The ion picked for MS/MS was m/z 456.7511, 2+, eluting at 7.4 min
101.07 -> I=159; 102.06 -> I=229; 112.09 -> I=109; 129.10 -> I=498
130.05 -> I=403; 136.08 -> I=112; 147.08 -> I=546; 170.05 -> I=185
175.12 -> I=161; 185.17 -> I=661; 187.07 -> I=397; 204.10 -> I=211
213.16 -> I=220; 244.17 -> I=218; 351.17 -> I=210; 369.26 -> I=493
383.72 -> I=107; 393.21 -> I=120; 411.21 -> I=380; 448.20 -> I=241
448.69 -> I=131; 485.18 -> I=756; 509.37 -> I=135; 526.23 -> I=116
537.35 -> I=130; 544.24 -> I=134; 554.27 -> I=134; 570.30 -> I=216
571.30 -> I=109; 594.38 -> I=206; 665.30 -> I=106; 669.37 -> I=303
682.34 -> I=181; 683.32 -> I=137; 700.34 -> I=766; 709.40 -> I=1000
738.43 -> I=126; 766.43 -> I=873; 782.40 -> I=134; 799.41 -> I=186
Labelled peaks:
* 147.08 = y1 +Q
* 204.10 = y2 +G
* 544.24 = y6
* 700.34 = y7 +R
* 799.41 = y8 +V
* 213.16 = b2 +LV
* 369.26 = b3 +R
* 537.35 = b5 +PA
* 594.38 = b6 +G
* 709.40 = b7 +D
* 766.43 = b8 +G
* 383.72 = b8^2
* 130.05 = y1-17
* 187.07 = y2-17
* 526.23 = y6-18
* 682.34 = y7-18
* 683.32 = y7-17
* 185.17 = a2
* 738.43 = a8
* 101.07 = imm. Q
* 112.09 = imm. R-17
Rank 1: LVRPAGDGQ
How sure: 99%
Formula: C38H65N13O13
Calculated monoisotopic mass: 911.4825 Da
Precursor error: +5.7 ppm
Explained intensity: 62%
Bond coverage: 7 of 8

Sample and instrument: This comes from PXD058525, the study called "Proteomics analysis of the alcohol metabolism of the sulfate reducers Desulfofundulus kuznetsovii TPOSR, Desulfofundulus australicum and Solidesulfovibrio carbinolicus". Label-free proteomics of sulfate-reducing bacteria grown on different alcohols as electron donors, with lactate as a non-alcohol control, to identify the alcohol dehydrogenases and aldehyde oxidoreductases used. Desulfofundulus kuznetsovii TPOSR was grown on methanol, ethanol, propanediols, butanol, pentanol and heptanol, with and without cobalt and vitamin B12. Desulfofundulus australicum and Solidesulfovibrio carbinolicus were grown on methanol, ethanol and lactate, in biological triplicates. Sample details: material: cells; genotype: wild type; treatment: electron donor: ethanol; dose: 20 mM; medium: sulfate basal medium with cobalt and vitamin B12; time: mid-exponential phase. The peptides result from digestion with trypsin. Fragmentation by HCD; spectra measured on Orbitrap Exploris 480.